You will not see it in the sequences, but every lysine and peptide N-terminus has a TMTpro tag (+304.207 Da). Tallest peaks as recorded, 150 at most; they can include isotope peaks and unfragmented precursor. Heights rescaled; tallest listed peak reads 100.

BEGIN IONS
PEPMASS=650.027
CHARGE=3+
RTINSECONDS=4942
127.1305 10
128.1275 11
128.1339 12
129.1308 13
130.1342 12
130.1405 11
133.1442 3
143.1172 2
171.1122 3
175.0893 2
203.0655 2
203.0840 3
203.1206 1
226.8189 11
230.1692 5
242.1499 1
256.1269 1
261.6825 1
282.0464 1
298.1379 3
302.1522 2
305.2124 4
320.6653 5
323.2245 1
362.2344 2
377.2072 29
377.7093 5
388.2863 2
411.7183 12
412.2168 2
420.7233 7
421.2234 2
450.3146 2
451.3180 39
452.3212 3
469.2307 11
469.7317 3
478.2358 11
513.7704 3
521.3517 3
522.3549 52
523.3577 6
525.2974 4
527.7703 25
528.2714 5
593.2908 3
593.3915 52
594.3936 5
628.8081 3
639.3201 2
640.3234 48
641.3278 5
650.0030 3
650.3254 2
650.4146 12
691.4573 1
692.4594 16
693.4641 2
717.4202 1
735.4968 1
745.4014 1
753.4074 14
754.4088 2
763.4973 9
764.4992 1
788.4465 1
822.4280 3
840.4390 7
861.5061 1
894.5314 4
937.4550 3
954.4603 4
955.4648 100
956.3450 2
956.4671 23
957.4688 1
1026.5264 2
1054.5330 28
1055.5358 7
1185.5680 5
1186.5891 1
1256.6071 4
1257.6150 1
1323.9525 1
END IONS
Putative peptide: GYDLSDVMAVAAK
Match confidence: 0.99
Elemental formula: C74[13C]14H144N16[15N]4O26S; Explained intensity: 74%; Protein: D-alanyl-D-alanine carboxypeptidase (Bd3459, Q6MHT0); Residues: 325-337; Residues whose order the peaks leave open: none
Fragment assignments:
955.4648 → b6
522.3549 → y2
593.3915 → y3
640.3234 → b3
451.3180 → y1
1054.5330 → b7
956.4671 → b6 13C
692.4594 → y4
753.4074 → b4
129.1308 → tag reporter
130.1342 → tag reporter
128.1339 → tag reporter
128.1275 → tag reporter
130.1405 → tag reporter
127.1305 → tag reporter
763.4973 → y5
840.4390 → b5
1055.5358 → b7 13C
523.3577 → y2 13C
1185.5680 → b8
641.3278 → b3 13C
594.3936 → y3 13C
525.2974 → b2
894.5314 → y6
1256.6071 → b9
305.2124 → whole tag
133.1442 → tag reporter
203.0840 → int MA
171.1122 → int AV
937.4550 → b6-H2O
452.3212 → y1 13C
822.4280 → b5-H2O
302.1522 → int VMA
143.1172 → int AV-CO
754.4088 → b4 13C
693.4641 → y4 13C
175.0893 → int MA-CO
362.2344 → b1
203.0655 → int SD
764.4992 → y5 13C
1257.6150 → b9 13C
957.4688 → b6 13C2
242.1499 → int AVA
261.6825 → y2++

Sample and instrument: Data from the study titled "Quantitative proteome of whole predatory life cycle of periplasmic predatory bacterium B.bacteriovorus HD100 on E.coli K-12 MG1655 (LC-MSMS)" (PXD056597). Source species: Bdellovibrio bacteriovorus HD100. Experimental condition: strain: HD100 and K-12 MG1655; material: cell pellet; genotype: wild type; medium: Ca/HEPES buffer. The enzyme used for digestion was trypsin. Data acquired on Orbitrap Fusion Lumos.